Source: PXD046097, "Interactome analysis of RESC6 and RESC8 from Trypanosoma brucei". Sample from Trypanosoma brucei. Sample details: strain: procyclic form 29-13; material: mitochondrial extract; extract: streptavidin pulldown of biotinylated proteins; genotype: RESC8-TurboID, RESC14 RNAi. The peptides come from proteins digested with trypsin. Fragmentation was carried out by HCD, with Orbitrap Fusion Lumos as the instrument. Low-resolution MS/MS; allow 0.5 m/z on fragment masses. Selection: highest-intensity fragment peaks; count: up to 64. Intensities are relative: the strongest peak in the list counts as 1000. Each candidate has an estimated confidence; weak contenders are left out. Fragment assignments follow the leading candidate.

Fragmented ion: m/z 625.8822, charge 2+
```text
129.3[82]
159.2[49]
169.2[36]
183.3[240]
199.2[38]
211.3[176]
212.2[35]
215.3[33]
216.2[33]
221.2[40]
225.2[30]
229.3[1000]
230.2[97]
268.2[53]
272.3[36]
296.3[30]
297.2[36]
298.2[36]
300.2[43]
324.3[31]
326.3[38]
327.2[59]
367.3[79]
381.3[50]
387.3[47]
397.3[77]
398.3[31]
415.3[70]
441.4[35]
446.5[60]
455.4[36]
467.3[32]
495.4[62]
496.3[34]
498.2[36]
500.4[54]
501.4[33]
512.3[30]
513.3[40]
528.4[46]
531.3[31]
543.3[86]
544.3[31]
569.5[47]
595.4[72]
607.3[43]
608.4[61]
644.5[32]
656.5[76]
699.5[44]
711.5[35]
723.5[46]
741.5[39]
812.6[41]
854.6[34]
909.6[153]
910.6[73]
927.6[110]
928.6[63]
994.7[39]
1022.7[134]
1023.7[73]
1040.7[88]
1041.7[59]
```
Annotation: 229.3 y2 +PL, 300.2 y3 +A, 397.3 y4 +P, 595.4 y6 +PT, 723.5 y7 +K, 927.6 y9 +GF, 1040.7 y10 +L, 211.3 b2 +LP, 324.3 b3 +L, 381.3 b4 +G, 528.4 b5 +F, 656.5 b6 +K, 854.6 b8 +PT, 1022.7 b10 +PA, 909.6 y9-H2O, 183.3 a2, 296.3 a3, 500.4 a5, 994.7 a10, 928.6 y9 isotope, 1041.7 y10 isotope
Leading candidate: LPLGFKPTPAPL, secure
Modifications: none
Elemental formula: C62H99N13O14
Calculated mass: 1249.7434 Da
Intensity explained: 57%
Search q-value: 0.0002
Protein match: Uncharacterized protein (Tb07.29K4.425, Q57VT0)
Protein's organism: Trypanosoma brucei
Stretches of unproven order: L1-P2, P7-T8, P11-L12